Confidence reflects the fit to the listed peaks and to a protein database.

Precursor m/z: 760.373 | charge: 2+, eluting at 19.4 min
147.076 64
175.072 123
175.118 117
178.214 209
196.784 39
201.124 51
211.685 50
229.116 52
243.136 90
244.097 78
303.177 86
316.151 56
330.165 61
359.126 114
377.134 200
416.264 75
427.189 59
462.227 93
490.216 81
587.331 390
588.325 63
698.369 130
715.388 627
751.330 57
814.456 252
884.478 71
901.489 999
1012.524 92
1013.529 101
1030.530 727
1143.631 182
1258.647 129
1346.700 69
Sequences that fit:
- SSSDLESVQGNIQR | 99%
Modifications: none; Chemical formula: C60H102N20O26; Bond coverage: 11 of 13; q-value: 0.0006; Neutral mass: 1518.731 Da; Residues whose order the peaks leave open: G10-N11
What each peak is: a2 at 147.076, b2 at 175.072, y1 at 175.118, int LE at 243.136, b3-H2O at 244.097, y2 at 303.177, int SDL at 316.151, b4-H2O at 359.126, b4 at 377.134, y3 at 416.264, b5 at 490.216, y5 at 587.331, y6-NH3 at 698.369, y6 at 715.388, y7 at 814.456, y8 at 901.489, y9-H2O at 1012.524, y9-H2O isotope at 1013.529, y9 at 1030.530, y10 at 1143.631, y11 at 1258.647

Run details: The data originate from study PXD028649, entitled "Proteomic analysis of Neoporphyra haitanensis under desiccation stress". The material is from Pyropia haitanensis. Sample details: material: thalli; treatment: hydrated (control). Enzyme used for proteolysis: trypsin. The spectra come from Orbitrap Fusion Lumos, and fragmentation was by HCD.